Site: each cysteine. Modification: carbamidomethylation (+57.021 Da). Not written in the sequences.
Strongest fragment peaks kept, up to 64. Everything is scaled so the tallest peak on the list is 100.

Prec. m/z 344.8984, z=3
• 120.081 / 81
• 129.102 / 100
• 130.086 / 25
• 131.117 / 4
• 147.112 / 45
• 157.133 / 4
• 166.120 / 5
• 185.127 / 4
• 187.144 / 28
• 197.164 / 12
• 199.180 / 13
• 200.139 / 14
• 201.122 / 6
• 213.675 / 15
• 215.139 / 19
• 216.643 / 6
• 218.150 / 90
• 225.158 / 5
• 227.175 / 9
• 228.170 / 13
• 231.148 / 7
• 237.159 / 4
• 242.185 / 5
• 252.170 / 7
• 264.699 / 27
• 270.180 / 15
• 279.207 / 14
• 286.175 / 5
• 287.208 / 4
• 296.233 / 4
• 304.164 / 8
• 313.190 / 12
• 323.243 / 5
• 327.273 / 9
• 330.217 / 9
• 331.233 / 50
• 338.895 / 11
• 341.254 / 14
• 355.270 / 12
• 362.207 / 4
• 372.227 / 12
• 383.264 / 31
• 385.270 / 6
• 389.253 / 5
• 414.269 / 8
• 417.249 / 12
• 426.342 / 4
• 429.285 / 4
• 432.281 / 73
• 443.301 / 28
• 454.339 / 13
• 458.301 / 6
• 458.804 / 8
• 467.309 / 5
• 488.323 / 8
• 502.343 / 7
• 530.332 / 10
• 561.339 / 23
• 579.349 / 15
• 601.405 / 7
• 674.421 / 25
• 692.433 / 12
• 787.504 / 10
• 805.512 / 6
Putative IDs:
* VKILFTLAK [firm]
Mods: none; Molecular formula: C51H89N11O11; Monoisotopic mass: 1031.6743 Da; Precursor mass error: -0.9 ppm; Matched intensity: 73%; Precursor neutral mass: 1031.673 Da; Stretches of unproven order: none
Peak assignments: y1-H2O = 129.10, y2 = 218.15, Imm-F = 120.08, y4 = 432.28, y3 = 331.23, y1 = 147.11, int. TL-CO = 187.14, y1-NH3 = 130.09, y6-H2O = 674.42, y5-H2O = 561.34, int. TL = 215.14, y5 = 579.35, y2-H2O = 200.14, b3 = 341.25, int. IL-CO = 199.18, b2 = 228.17, b4 = 454.34, y6 = 692.43, int. KIL = 355.27, precursor-H2O+++ = 338.90, y7-H2O = 787.50, int. IL = 227.18, y4-H2O = 414.27, b5 = 601.41, y4++ = 216.64, y7 = 805.51, y2-NH3 = 201.12, y8-H2O++ = 458.30, int. KI = 242.19, b3-H2O = 323.24, int. TLA = 286.18, y3++ = 166.12, y8++ = 467.31, int. LA-CO = 157.13, a4 = 426.34, int. LA = 185.13, int. LFT = 362.21

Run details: The origin of the sample is Homo sapiens. The proteins had been digested by trypsin. Fragmentation used: HCD.